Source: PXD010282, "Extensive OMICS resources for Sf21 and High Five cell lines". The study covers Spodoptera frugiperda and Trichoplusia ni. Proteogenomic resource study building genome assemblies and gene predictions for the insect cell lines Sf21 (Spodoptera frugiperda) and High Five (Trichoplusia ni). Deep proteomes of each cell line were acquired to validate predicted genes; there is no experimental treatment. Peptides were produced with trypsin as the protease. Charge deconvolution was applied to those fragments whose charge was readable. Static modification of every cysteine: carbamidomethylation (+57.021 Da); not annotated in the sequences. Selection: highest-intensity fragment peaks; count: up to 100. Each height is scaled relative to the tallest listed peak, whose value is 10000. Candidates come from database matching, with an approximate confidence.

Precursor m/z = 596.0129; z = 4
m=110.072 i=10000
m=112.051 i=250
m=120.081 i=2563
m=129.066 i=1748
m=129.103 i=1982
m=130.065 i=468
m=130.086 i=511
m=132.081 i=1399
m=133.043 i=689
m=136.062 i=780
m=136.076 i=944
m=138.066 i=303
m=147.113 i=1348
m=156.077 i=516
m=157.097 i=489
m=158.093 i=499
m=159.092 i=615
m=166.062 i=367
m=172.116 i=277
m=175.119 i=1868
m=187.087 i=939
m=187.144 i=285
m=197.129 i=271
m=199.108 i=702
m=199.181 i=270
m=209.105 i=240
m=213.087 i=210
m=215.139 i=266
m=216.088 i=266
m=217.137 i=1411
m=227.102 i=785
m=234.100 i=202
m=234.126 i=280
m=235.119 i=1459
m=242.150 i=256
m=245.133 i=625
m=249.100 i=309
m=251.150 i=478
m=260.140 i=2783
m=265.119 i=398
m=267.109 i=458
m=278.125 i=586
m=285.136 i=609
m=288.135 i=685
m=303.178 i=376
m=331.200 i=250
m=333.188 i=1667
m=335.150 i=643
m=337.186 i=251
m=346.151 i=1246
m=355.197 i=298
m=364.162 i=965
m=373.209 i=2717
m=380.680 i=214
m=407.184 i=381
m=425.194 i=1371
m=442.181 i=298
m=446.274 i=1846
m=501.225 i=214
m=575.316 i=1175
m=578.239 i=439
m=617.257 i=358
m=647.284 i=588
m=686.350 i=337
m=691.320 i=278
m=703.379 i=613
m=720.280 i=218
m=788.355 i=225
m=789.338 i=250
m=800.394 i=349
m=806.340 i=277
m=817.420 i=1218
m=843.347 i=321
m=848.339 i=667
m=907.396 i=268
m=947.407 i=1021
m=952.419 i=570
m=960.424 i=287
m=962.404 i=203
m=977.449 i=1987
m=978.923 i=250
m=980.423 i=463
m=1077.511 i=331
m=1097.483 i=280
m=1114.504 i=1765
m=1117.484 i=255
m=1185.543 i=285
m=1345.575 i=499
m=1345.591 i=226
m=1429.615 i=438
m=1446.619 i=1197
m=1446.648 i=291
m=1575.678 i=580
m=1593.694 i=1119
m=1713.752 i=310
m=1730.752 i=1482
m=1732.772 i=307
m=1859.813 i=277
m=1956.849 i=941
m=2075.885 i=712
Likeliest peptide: TWHPEHFTCAHCNQELGTR, near certain
Modifications: only the fixed ones
Precursor error: -0.0 ppm
Stretches of unproven order: T1-W2, P4-E5, G17-T18
Ion assignments:
| m/z | ion |
|---|---|
| 175.12 | y1 |
| 333.19 | y3 |
| 446.27 | y4 |
| 575.32 | y5 |
| 703.38 | y6 |
| 817.42 | y7 |
| 977.45 | y8 |
| 1114.50 | y9 |
| 1185.54 | y10 |
| 1345.58 | y11 |
| 1446.62 | y12 |
| 1593.69 | y13 |
| 1730.75 | y14 |
| 1956.85 | y16 |
| 978.92 | y16²⁺ |
| 288.14 | b2 |
| 425.19 | b3 |
| 788.36 | b6 |
| 158.09 | y1-NH3 |
| 686.35 | y6-NH3 |
| 800.39 | y7-NH3 |
| 960.42 | y8-NH3 |
| 1097.48 | y9-NH3 |
| 1575.68 | y13-H2O |
| 2075.89 | y17-H2O |
| 407.18 | b3-H2O |
| 260.14 | a2 |
| 199.11 | internal PE-CO |
| 209.11 | internal AH |
| 227.10 | internal PE |
| 235.12 | internal HP |
| 249.10 | internal EH-H2O |
| 267.11 | internal EH |
| 285.14 | internal HF |
| 346.15 | internal HPE-H2O |
| 364.16 | internal HPE |
| 501.23 | internal HPEH |
| 110.07 | H immonium |
| 120.08 | F immonium |
| 133.04 | C(cam) immonium |
| 159.09 | W immonium |